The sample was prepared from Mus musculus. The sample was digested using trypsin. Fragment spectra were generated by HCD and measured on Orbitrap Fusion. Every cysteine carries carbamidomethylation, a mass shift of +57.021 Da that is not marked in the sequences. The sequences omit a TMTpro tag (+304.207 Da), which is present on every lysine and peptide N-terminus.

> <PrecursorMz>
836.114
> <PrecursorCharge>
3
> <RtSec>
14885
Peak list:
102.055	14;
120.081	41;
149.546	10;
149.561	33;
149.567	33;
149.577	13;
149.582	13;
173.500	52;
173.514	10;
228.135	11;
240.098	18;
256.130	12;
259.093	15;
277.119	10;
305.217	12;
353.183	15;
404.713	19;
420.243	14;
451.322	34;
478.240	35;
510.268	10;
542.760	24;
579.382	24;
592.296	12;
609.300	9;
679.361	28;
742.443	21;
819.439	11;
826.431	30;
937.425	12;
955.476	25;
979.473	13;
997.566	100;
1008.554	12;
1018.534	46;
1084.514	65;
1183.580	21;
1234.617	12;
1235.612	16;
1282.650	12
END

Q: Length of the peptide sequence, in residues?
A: Peptide length = 17 residues.

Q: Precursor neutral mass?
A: 2505.320 Da, calculated as (m/z − 1.00728) × 3.

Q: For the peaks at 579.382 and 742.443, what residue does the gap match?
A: A gap of 163.061 fits tyrosine (Y), residue mass 163.063.

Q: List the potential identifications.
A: N[+0.9840]ASTFEEVVQVPSAYQK (99%)

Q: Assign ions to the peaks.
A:
102.055: imm E
120.081: imm F
228.135: VQ internal
256.130: PSA internal
259.093: EE internal
277.119: FE internal
305.217: cleaved tag
420.243: b1
451.322: y1
579.382: y2
679.361: b4
742.443: y3
826.431: b5
955.476: b6
997.566: y6
1084.514: b7
1183.580: b8
1282.650: b9

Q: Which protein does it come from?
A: Src substrate cortactin (Cttn, Q60598), residues 320 to 336.

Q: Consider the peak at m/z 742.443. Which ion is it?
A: m/z 742.443 is due to y3, that is, the last 3 residues (YQK), charge 1+.